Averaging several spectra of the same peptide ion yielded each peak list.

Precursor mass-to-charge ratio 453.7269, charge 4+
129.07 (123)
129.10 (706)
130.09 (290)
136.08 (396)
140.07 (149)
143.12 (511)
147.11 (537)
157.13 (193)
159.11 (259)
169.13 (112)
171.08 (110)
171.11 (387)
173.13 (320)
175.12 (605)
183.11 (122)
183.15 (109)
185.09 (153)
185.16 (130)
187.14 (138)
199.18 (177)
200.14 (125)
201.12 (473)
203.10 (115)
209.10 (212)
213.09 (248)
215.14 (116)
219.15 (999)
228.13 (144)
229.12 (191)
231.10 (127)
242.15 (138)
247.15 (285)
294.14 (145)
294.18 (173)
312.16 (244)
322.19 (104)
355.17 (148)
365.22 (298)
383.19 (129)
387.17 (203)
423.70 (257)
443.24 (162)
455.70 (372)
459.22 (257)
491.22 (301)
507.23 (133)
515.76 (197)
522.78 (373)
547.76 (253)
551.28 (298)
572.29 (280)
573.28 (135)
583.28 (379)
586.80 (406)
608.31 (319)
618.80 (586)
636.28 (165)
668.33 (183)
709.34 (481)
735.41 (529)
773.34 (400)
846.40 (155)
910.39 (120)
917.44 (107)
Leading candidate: FVETVAALAHHEGM[Oxidation]GAR
ID confidence: near certain
Alternatives: nothing close
Mods: oxidation on M14 | Formula: C78H122N24O24S | Share of listed intensity explained: 45% | Cleavages seen: 11 of 16 | From protein: Cytosine deaminase (codA, P25524)
Peak assignments:
- y1, 175.12
- a2, 219.15
- internal VAA, 242.15
- b2, 247.15
- internal LAH, 322.19
- y7-CH4SO^2, 355.17
- y7^2, 387.17
- y8-CH4SO^2, 423.70
- y5-CH4SO, 443.24
- y8^2, 455.70
- b4-H2O, 459.22
- y9^2, 491.22
- y5, 507.23
- y10-CH4SO^2, 515.76
- y10^2, 547.76
- y11-CH4SO^2, 551.28
- y11^2, 583.28
- y12-CH4SO^2, 586.80
- y12^2, 618.80
- y6, 636.28
- y13^2, 668.33
- y7-CH4SO, 709.34
- y7, 773.34
- y8-CH4SO, 846.40
- y8, 910.39
- y9-CH4SO, 917.44

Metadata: Sample origin: Escherichia coli. MS2 fragmentation method: HCD.